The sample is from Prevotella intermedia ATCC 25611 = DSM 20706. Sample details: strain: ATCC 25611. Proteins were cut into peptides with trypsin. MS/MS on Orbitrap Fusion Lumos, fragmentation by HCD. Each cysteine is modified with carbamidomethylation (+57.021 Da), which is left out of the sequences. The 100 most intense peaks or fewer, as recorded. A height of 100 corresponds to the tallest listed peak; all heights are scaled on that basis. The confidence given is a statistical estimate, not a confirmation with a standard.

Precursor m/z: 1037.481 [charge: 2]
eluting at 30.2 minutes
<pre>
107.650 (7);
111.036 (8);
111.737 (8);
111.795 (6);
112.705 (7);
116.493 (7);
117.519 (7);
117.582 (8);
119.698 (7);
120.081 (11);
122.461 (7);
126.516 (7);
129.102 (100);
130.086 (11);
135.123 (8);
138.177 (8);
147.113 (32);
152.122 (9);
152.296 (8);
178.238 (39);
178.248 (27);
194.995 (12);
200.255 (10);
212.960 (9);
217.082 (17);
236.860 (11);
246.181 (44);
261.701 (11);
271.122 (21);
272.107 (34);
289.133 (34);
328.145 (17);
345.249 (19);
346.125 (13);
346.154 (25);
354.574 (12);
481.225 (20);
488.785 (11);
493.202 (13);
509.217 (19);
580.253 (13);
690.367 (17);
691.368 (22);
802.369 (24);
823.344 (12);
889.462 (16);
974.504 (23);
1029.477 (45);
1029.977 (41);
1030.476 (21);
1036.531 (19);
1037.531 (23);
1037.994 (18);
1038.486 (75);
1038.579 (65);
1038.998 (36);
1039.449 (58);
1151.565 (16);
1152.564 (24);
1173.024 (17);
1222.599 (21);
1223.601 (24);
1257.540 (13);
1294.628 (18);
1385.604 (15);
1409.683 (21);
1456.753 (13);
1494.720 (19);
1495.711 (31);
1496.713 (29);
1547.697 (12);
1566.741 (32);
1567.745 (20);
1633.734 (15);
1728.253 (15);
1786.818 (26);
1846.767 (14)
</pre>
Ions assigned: 120.081 Imm-F; 129.102 y1-H2O; 130.086 y1-NH3; 147.113 y1; 246.181 y2; 271.122 b2-H2O; 272.107 b2-NH3; 289.133 b2; 328.145 b3-H2O; 345.249 y3; 346.125 int(SEE); 346.154 b3; 481.225 a4; 509.217 b4; 580.253 b5; 690.367 y6; 889.462 y8; 1151.565 y10; 1222.599 y11; 1223.601 y11 M+1
Candidates, best first:
1) CKGYASNAADFAQSEEVVK (99%)
Calculated monoisotopic mass: 2072.9473 Da
Matched intensity: 31%
Cleavages seen: 11 of 18
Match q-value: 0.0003
Order not shown by the fragments: C1-K2, S6-A8, D10-F11, A12-Q13, S14-E16